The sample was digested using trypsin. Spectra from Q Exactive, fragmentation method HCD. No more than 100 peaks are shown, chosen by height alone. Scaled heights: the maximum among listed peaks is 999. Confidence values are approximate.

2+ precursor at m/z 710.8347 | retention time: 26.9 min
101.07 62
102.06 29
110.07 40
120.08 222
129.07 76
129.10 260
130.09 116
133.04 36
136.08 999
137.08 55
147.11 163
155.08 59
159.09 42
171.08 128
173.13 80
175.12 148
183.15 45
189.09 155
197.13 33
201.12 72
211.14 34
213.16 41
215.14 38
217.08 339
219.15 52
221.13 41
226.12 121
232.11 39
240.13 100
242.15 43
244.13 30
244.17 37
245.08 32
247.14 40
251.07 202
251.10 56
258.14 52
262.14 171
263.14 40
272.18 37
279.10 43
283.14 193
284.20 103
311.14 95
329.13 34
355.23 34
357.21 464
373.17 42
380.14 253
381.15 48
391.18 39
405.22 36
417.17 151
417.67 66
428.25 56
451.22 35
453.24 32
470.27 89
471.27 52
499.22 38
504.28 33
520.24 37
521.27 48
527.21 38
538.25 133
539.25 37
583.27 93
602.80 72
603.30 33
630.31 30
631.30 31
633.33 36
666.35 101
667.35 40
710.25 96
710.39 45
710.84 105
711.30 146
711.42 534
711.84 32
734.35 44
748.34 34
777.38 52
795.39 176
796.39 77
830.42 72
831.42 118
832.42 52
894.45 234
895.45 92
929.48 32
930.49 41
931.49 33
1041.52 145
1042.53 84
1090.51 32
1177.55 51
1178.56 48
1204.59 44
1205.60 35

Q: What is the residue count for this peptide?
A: 11 residues long.

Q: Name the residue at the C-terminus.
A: K (lysine).

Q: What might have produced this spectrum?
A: TDYFVEKFEDK (0.99)

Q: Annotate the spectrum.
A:
Imm-E 102.06
Imm-F 120.08
y1-H2O+ 129.10
y1-NH3+ 130.09
Imm-Y 136.08
Imm-Y iso1 137.08
y1+ 147.11
a2+ 189.09
b2+ 217.08
internal-FV-CO 219.15
internal-EK-H2O 240.13
y2-H2O+ 244.13
internal-ED 245.08
internal-FV 247.14
internal-DY-CO 251.10
internal-EK 258.14
y2+ 262.14
y2+ iso1 263.14
internal-DY 279.10
internal-YF-CO 283.14
internal-YF 311.14
internal-VEK 357.21
y3-H2O+ 373.17
b3+ 380.14
b3+ iso1 381.15
y3+ 391.18
internal-EKF 405.22
a4+ 499.22
internal-FVEK 504.28
y4-H2O+ 520.24
y8++ 521.27
b4+ 527.21
y4+ 538.25
internal-YFVE 539.25
y9++ 602.80
y9++ iso1 603.30
y5+ 666.35
y5+ iso1 667.35
parent++ 710.84
y6-H2O+ 777.38
y6+ 795.39
y6+ iso1 796.39
y7+ 894.45
y7+ iso1 895.45
y8+ 1041.52
y8+ iso1 1042.53
y9+ 1204.59
y9+ iso1 1205.60

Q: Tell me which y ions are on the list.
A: y1, y2, y3, y4, y5, y6, y7, y8 and y9.